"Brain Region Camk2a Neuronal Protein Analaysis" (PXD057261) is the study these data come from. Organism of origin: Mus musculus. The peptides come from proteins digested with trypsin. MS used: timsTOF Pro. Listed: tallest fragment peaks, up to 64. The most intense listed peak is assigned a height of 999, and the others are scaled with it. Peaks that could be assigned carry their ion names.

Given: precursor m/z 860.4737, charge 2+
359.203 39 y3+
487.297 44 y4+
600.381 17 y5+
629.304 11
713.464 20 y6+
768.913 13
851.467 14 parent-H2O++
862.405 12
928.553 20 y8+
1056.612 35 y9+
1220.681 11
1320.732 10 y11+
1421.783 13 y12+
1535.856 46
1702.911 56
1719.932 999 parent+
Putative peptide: ALNTTYQSQLIKPSR [99%]
Mods: none
Molecular formula: C75H126N22O24
Calculated monoisotopic mass: 1718.9315 Da
Precursor error: +0.8 ppm
Share of listed intensity explained: 89%
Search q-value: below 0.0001
Protein match: Early growth response protein 1 (Egr1, P08046)
Order not fixed by the main ion series: A1-N3, T5-Y6, S8-Q9, P13-R15